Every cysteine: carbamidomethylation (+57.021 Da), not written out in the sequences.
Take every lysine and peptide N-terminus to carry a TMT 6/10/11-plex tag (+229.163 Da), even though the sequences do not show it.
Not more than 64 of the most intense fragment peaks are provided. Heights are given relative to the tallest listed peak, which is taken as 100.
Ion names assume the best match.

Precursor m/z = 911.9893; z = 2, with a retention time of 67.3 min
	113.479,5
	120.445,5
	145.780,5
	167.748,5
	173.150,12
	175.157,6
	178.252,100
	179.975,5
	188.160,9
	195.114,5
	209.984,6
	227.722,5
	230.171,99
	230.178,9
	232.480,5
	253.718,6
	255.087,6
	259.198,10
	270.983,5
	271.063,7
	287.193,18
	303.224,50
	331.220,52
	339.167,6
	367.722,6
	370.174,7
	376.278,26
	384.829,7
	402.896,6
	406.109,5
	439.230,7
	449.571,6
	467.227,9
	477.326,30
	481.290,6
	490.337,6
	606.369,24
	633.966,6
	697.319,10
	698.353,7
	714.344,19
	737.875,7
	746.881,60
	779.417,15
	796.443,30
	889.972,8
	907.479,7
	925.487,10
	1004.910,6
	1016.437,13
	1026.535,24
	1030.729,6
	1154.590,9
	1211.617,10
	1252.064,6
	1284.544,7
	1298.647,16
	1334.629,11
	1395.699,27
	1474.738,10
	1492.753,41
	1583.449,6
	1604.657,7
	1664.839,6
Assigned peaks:
376.278 → y1 +K
477.326 → y2 +T
606.369 → y3 +E
796.443 → y4 +W[+3.9949]
925.487 → y5 +E
1026.535 → y6 +T
1154.590 → y7 +Q
1211.617 → y8 +G
1298.647 → y9 +S
1395.699 → y10 +P
698.353 → y10^2
1492.753 → y11 +P
746.881 → y11^2
331.220 → b1 +T
907.479 → y5-H2O
1474.738 → y11-H2O
737.875 → y11-H2O^2
303.224 → a1
195.114 → int PP
339.167 → int PPSG
370.174 → int PSGQ
467.227 → int PPSGQ
230.171 → tag ion
Likeliest peptide: TPPSGQTEW[+3.9949]ETK, probability 0.90
Mods: oxidation to kynurenine on W9
Chemical formula: C74[13C]8H129N17[15N]2O27
Precursor error: +6.9 ppm
Cleavages seen: 11 of 11
Protein: Protein GrpE (grpE, B8FUN5)
Organism: Desulfitobacterium hafniense
Precursor neutral mass: 1821.964 Da
Residues the ladder does not order: none

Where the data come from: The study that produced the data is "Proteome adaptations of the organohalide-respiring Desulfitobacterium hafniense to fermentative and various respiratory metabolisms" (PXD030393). Material from Desulfitobacterium hafniense DCB-2 was analysed. The sample: strain: DCB-2; material: cells; extract: OFF-Gel peptide fraction; fraction: 03. The digestion used trypsin. Fragmentation by HCD; spectra measured on Orbitrap Fusion Lumos.